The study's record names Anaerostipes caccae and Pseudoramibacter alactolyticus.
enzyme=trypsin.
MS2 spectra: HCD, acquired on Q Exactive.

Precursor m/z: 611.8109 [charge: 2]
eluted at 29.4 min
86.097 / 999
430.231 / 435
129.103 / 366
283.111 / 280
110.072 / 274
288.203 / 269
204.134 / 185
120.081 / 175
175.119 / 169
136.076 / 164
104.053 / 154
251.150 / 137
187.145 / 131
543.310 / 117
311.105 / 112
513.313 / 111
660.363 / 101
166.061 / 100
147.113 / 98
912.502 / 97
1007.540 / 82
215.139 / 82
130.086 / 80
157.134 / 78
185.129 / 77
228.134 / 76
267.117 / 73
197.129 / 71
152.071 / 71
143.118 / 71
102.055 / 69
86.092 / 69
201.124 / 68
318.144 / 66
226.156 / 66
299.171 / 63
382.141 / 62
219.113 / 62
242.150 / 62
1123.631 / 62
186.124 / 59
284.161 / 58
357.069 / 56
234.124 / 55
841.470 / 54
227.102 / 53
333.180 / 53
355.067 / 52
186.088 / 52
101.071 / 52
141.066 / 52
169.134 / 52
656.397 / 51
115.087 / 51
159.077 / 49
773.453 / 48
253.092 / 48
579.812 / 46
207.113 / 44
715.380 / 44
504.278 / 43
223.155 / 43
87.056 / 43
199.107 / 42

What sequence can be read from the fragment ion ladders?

The uncharged mass of the precursor at m/z 611.8109 (2+) is 1221.607 Da.

Reading from the C-terminal end, the y series starts at water plus a proton (19.018):
y1 147.113: +128.095 = K
y2 204.134: +57.021 = G
y3 333.180: +129.046 = E
y4 430.231: +97.051 = P
y5 543.310: +113.079 = L/I
y6 656.397: +113.087 = L/I
y8 841.470: +185.073 = possibly A + N, or G + Q (order not shown)
y9 912.502: +71.032 = A
End of the y ladder to MH+: 310.11 = possibly F + Y, or M(+15.99) + Y (order not shown)

b ladder, read from the N-terminal end, beginning with a proton (1.007):
b2 311.105: +310.098 = possibly M(+15.99) + Y (order not shown)
b3 382.141: +71.036 = A

Sequence with mass gaps: [310.098]A[185.073]LLPEGK. L is written for L/I.

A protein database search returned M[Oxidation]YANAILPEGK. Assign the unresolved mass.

Gap 310.098 -> M[Oxidation]Y (310.099)
Gap 185.073 -> NA (185.080)
Whole peptide: calculated 1221.606 Da, measured 1221.607.

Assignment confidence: confident
Peak identities: 147.11 = y1 | 204.13 = y2 | 333.18 = y3 | 430.23 = y4 | 543.31 = y5 | 656.40 = y6 | 841.47 = y8 | 912.50 = y9 | 311.11 = b2 | 382.14 = b3 | 129.10 = y1-H2O | 130.09 = y1-NH3 | 186.12 = y2-H2O | 318.14 = b3-CH4SO | 283.11 = a2 | 579.81 = prec-CH4SO^2 | 157.13 = int. AI-CO | 185.13 = int. AI | 186.09 = int. AN | 199.11 = int. PE-CO | 227.10 = int. PE | 299.17 = int. NAI | 86.10 = immonium L/I | 87.06 = immonium N | 102.06 = immonium E | 104.05 = immonium M | 136.08 = immonium Y